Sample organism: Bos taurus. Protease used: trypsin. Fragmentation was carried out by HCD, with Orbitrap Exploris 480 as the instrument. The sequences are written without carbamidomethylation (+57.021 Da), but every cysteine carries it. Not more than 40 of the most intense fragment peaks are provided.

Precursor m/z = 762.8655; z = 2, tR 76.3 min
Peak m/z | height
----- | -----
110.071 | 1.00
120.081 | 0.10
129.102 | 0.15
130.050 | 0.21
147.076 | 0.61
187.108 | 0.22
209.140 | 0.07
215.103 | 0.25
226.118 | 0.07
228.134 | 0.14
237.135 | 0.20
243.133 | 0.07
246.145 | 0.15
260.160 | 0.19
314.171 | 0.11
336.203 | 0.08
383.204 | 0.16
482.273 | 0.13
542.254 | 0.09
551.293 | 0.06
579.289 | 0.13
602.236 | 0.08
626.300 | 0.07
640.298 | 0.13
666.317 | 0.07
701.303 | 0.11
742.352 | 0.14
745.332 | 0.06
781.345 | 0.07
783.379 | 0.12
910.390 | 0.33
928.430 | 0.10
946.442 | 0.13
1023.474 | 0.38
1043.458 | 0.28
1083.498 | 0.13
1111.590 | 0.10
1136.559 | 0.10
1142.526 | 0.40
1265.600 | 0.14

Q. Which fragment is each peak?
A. 147.076: y1 +Q; 246.145: y2 +V; 383.204: y3 +H; 482.273: y4 +V; 783.379: y6 +WD; 946.442: y7 +Y; 1083.498: y8 +H; 542.254: y8^2; 215.103: b2 +DV; 314.171: b3 +V; 579.289: b5 +QH; 742.352: b6 +Y; 928.430: b7 +W; 1043.458: b8 +D; 1142.526: b9 +V; 640.298: b10^2 +H; 130.050: y1-NH3; 228.134: y2-H2O; 187.108: a2; 551.293: a5; 209.140: int VH-CO; 237.135: int VH; 336.203: int VHV; 602.236: int HYWD; 110.071: imm H

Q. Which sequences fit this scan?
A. DVVQHYWDVHVQ
Match confidence: very strong, 99%

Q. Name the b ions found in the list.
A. b2, b3, b5, b6, b7, b8, b9 and b10.

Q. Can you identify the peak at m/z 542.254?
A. The peak at m/z 542.254 is the ion y8^2, which here means the last 8 residues (HYWDVHVQ), charge 2+.

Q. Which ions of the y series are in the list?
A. y1, y2, y3, y4, y6, y7 and y8.